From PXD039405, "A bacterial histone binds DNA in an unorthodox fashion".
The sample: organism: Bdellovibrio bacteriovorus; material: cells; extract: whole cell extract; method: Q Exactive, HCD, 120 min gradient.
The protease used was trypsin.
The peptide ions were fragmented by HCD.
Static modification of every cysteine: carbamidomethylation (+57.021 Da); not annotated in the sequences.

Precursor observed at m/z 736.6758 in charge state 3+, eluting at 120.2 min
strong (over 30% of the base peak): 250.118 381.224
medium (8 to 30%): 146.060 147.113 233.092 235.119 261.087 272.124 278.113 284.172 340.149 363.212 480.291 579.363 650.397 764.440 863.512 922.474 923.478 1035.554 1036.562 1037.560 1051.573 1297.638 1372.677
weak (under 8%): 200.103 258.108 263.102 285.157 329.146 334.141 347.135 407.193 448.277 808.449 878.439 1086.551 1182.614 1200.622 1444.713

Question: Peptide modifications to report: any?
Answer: Modifications to report: none.

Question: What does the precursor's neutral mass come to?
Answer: A neutral mass of 2207.006 Da follows from (m/z − 1.00728) × 3.

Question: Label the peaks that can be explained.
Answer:
  381.224 y3
  250.118 a2
  235.119 int(PH)
  278.113 b2
  764.440 y7
  1051.573 y10
  480.291 y4
  284.172 y2
  863.512 y8
  261.087 b2-NH3
  147.113 y1
  363.212 y3-H2O
  579.363 y5
  650.397 y6
  1297.638 y12
  347.135 b3-H2O
  258.108 int(QE)
  200.103 int(AQ)
  285.157 int(VNA)
  263.102 int(FD)
  329.146 int(AQE)
  334.141 int(AFD)
  1444.713 y13
  1182.614 y11

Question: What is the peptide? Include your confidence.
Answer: NYSAQEAFDMGMVNAVVPHK
Confidence in the match: 0.99
Other contenders: none in contention

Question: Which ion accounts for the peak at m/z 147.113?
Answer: You are looking at y1 at m/z 147.113, which corresponds to the last residue (K), charge 1+.